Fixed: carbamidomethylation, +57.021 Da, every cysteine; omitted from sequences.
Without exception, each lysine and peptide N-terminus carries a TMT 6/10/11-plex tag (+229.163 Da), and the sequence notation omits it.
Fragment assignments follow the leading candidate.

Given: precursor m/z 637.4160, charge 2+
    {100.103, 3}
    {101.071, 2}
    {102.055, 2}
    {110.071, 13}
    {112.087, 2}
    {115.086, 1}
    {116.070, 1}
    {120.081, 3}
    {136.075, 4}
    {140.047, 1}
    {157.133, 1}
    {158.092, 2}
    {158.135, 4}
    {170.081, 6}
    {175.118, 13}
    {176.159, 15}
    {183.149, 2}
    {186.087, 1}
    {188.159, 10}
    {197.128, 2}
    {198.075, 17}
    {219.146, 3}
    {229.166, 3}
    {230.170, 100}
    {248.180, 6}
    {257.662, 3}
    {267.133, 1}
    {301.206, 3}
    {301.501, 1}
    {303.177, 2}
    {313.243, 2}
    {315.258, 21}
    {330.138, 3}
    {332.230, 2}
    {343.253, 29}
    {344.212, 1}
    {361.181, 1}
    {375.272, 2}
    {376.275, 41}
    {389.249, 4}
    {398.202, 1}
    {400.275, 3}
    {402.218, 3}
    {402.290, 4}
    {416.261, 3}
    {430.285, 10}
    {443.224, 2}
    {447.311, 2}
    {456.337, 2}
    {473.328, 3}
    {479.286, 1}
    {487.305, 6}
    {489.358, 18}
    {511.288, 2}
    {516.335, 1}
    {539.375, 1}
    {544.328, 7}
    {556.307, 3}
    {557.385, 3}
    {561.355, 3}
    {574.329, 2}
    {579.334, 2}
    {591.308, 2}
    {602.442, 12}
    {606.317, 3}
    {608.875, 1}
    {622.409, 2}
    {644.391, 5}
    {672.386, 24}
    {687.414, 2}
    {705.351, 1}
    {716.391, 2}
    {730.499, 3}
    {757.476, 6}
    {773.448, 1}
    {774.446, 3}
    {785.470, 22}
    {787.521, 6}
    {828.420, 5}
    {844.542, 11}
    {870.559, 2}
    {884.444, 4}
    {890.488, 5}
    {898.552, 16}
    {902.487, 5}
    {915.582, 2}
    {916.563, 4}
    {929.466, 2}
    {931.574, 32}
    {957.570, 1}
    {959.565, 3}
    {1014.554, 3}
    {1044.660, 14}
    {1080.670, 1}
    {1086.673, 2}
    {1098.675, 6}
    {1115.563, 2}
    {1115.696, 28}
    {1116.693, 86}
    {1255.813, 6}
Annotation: 376.28 (y1 +K); 489.36 (y2 +L); 602.44 (y3 +L); 730.50 (y4 +Q); 787.52 (y5 +G); 844.54 (y6 +G); 931.57 (y7 +S); 343.25 (b1 +L); 430.29 (b2 +S); 487.31 (b3 +G); 544.33 (b4 +G); 672.39 (b5 +Q); 785.47 (b6 +L); 898.55 (b7 +L); 315.26 (a1); 402.29 (a2); 516.34 (a4); 644.39 (a5); 757.48 (a6); 870.56 (a7); 330.14 (int. SGGQ); 101.07 (Q immonium); 230.17 (intact tag)
Match: LSGGQLLK
Match probability: 99%
Runners-up: nothing close
PTMs: only the fixed ones
Elemental formula: C52[13C]8H106N12[15N]2O15
Monoisotopic mass: 1272.8171 Da
Share of listed intensity explained: 50%
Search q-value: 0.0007
Measured neutral mass: 1272.817 Da
Order taken from the database: none

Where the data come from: Origin (species): Nematostella vectensis. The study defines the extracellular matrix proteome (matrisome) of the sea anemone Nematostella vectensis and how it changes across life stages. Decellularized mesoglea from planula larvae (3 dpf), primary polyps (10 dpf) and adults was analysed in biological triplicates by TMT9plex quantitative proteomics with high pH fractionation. Conditions of this sample: material: decellularized mesoglea (extracellular matrix). The digesting enzyme was trypsin. Instrument: Q Exactive.